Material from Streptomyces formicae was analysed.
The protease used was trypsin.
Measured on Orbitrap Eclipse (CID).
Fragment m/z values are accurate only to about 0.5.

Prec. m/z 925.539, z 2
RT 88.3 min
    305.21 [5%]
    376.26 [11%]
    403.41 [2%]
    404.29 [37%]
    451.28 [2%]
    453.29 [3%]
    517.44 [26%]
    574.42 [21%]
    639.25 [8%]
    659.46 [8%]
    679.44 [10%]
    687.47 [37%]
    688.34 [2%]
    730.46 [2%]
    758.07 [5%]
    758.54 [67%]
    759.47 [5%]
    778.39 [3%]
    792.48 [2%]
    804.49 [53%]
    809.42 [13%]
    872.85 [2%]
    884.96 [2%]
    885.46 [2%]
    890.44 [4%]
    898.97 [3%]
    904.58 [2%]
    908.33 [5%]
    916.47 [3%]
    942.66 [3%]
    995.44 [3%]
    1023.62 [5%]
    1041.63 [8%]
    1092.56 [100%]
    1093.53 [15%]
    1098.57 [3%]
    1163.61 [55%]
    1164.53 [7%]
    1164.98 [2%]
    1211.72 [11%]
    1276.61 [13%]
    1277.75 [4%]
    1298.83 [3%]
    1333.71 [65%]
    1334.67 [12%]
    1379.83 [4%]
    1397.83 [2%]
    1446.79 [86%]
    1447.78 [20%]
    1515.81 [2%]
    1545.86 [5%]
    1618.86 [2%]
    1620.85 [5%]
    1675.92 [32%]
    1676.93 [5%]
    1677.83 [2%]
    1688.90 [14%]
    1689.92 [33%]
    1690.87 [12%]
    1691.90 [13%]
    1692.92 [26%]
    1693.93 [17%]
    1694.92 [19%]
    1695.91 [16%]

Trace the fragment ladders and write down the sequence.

For the precursor at m/z 925.539 in charge state 2+, the neutral mass is 1849.063 Da.

Take water plus a proton (19.018) as the start and read the y series from the C-terminus:
y? 453.29: +434.27 = residues left unassigned
y? 639.25: +185.96 = perhaps W, or A + D, or E + G, or S + V (order unknown)
y? 809.42: +170.17 = perhaps A + V, or G + L/I (order unknown)
y? 995.44: +186.02 = perhaps W, or A + D, or E + G, or S + V (order unknown)
y? 1092.56: +97.12 = P
y? 1163.61: +71.05 = A
y? 1276.61: +113.00 = L/I
y? 1333.71: +57.10 = G
y? 1446.79: +113.08 = L/I
Last y ion to whole peptide (MH+): 403.28 = V with the terminal +304.21

b-ion ladder, read starting at the N-terminus, from a single proton (1.007):
b1 404.29: +403.28 = V with the terminal +304.21
b2 517.44: +113.15 = L/I
b3 574.42: +56.98 = G
b4 687.47: +113.05 = L/I
b5 758.54: +71.07 = A
b7 942.66: +184.12 = perhaps A + L/I, or P + S (order unknown)
b8 1041.63: +98.97 = V
b9 1098.57: +56.94 = G
b10 1211.72: +113.15 = L/I
b11 1298.83: +87.11 = S
b12 1397.83: +99.00 = V
b14 1675.92: +278.09 = perhaps D + Y, or F + M, or M + M(+15.99) (order unknown)
Beyond the last b ion, up to the whole peptide (MH+, less water): 156.14 = R

Across the two ladders, b 942.66 to the complement of y 995.44: 87.02 = S

Together the steps give (tmtpro)-VLGLAPSVGLSV<gap 278.09>R, with each open stretch written as its mass. L is written for L/I.

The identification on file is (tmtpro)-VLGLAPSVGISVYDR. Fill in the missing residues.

Gap 278.09 -> YD (278.090)
Whole peptide: calculated 1849.063 Da, measured 1849.063.

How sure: 99%
Peak identities:
376.26 a1
404.29 b1
453.29 y3
517.44 b2
574.42 b3
639.25 y5
659.46 a4
687.47 b4
688.34 b4 13C
730.46 a5
758.54 b5
759.47 b5 13C
792.48 y7-NH3
809.42 y7
890.44 y8-H2O
916.47 parent-H2O(2+)
942.66 b7
995.44 y9
1023.62 b8-H2O
1041.63 b8
1092.56 y10
1093.53 y10 13C
1098.57 b9
1163.61 y11
1164.53 y11 13C
1211.72 b10
1276.61 y12
1277.75 y12 13C
1298.83 b11
1333.71 y13
1334.67 y13 13C
1379.83 b12-H2O
1397.83 b12
1446.79 y14
1447.78 y14 13C
1675.92 b14
1676.93 b14 13C